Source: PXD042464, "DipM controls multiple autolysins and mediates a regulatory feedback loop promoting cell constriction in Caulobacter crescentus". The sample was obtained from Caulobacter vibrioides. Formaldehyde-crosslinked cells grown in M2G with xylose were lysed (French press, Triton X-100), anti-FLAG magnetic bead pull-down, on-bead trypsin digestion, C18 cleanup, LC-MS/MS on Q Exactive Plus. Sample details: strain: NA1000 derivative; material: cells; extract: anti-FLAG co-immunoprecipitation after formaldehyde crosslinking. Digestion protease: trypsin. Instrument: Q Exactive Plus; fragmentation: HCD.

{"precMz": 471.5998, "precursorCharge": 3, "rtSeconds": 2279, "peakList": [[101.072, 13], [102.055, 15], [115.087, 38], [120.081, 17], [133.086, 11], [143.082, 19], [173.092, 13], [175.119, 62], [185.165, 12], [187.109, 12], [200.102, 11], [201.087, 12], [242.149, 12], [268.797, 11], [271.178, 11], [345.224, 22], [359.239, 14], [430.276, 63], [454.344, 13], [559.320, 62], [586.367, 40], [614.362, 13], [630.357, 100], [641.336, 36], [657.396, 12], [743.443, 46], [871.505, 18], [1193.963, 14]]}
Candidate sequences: {"AAVTAQGAIAEAALR": "confident"}
Modified residues: none | Monoisotopic mass: 1411.7783 Da | Mass error: -0.5 ppm | Explained intensity: 71% | Backbone bonds with an ion: 9 of 14 | Protein match: Poly(3-hydroxyalkanoate) polymerase (CCNA_01444, A0A0H3C9D4) | Position in protein: 97-111 | Protein's organism: Caulobacter vibrioides | Order not fixed by the main ion series: T4-Q6, G7-A8, A13-L14
Assigned peaks:
mz,ion
101.07,imm(Q)
102.06,imm(E)
115.09,a2
143.08,b2
173.09,int TA
175.12,y1
200.10,int AQ
201.09,int AE
242.15,b3
271.18,y2-NH3
359.24,y3
430.28,y4
559.32,y5
630.36,y6
743.44,y7
871.51,y9